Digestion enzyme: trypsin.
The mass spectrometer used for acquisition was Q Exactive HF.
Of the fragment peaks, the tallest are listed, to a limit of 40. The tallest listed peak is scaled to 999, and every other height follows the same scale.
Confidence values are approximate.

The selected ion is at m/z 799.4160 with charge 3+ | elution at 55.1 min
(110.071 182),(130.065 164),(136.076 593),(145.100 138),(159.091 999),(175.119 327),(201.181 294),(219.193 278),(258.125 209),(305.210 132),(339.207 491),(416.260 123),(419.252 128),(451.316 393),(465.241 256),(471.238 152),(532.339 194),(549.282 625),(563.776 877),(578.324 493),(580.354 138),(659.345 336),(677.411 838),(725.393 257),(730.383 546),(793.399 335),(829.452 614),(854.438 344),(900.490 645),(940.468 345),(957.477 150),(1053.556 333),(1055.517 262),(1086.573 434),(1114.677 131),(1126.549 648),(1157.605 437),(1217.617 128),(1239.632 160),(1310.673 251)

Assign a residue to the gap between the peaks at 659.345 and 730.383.
That is a gap of 71.038, so it matches alanine (A) (residue mass 71.037).

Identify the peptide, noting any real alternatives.
- (+304.21)-C(+57.02)IFESNAIAWAVANEQLR	99%

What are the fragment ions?
175.119: y1 | 416.260: y3 | 659.345: y5 | 730.383: y6 | 829.452: y7 | 900.490: y8 | 1086.573: y9 | 1157.605: y10 | 465.241: b1 | 578.324: b2 | 725.393: b3 | 854.438: b4 | 1055.517: b6 | 1126.549: b7 | 1239.632: b8 | 1310.673: b9 | 258.125: internal AW | 159.091: imm W | 305.210: tag ion